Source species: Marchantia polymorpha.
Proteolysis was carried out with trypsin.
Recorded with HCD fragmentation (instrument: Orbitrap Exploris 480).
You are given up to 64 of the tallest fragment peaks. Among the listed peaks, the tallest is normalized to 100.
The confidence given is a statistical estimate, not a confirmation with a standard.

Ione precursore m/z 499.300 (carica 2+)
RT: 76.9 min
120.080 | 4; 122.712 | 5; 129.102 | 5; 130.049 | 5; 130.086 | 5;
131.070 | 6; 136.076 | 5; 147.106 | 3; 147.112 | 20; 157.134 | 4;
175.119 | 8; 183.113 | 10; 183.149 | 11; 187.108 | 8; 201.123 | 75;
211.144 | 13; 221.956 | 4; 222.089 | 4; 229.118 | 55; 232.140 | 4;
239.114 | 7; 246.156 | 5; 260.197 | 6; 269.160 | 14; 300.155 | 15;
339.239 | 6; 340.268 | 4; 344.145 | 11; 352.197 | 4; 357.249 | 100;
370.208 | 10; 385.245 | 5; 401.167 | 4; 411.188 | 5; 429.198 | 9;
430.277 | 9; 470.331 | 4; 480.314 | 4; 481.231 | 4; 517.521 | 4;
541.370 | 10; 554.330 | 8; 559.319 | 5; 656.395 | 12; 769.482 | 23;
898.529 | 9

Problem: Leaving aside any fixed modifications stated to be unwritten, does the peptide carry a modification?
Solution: No modifications to list.

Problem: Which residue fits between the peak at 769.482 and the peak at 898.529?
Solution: For a gap of 129.047, the match is glutamate (E), with residue mass 129.043.

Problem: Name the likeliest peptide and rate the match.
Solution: VELDAIPLK
Confidence in the match: 99%
Competing matches: none close

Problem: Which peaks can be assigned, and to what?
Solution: y3 (357.249), a2 (201.123), b2 (229.118), y7 (769.482), y1 (147.112), LDA internal (300.155), IP internal (211.144), y6 (656.395), IP-CO internal (183.149), y5 (541.370), ELDA internal (429.198), y8 (898.529), y2 (260.197), y3-H2O (339.239), y1-H2O (129.102), y7++ (385.245), y1-NH3 (130.086), y4 (470.331)